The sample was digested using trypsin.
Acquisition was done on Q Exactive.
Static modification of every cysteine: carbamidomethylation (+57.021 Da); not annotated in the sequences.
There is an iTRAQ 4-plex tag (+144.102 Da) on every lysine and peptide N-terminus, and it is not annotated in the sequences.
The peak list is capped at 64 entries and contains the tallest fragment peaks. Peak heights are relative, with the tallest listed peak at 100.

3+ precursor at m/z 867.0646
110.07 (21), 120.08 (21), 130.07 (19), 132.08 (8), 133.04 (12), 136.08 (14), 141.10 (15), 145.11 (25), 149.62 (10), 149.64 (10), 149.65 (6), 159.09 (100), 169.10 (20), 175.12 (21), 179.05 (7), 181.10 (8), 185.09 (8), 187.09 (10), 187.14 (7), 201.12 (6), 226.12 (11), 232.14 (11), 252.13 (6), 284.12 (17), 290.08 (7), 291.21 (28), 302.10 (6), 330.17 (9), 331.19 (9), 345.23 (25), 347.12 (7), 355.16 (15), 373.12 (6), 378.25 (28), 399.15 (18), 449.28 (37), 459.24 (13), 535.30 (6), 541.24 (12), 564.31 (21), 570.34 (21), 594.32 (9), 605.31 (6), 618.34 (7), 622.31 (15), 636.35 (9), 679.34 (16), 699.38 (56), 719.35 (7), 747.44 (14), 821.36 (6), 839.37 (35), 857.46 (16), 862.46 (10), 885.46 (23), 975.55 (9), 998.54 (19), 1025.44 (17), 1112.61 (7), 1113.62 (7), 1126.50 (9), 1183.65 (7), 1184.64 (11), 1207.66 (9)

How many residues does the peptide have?
Length: 18 residues.

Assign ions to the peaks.
291.21 [y1 +K]; 378.25 [y2 +S]; 449.28 [y3 +A]; 564.31 [y4 +D]; 679.34 [y5 +D]; 839.37 [y6 +C]; 1025.44 [y7 +W]; 1126.50 [y8 +T]; 232.14 [b1 +S]; 345.23 [b2 +L]; 570.34 [b4 +PQ]; 699.38 [b5 +E]; 885.46 [b6 +W]; 998.54 [b7 +L]; 821.36 [y6-H2O]; 857.46 [a6]; 226.12 [PQ internal]; 290.08 [CE internal]; 302.10 [DDA internal]; 347.12 [WC internal]; 355.16 [PQE internal]; 541.24 [PQEW internal]; 133.04 [Imm-C(cam)]; 159.09 [Imm-W]; 145.11 [whole tag]

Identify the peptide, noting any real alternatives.
#1 SLPQEWLWCETWCDDASK (0.99)

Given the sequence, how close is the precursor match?
The m/z calculates to 867.0660, so the error is -1.7 ppm.

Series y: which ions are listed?
y1, y2, y3, y4, y5, y6, y7 and y8.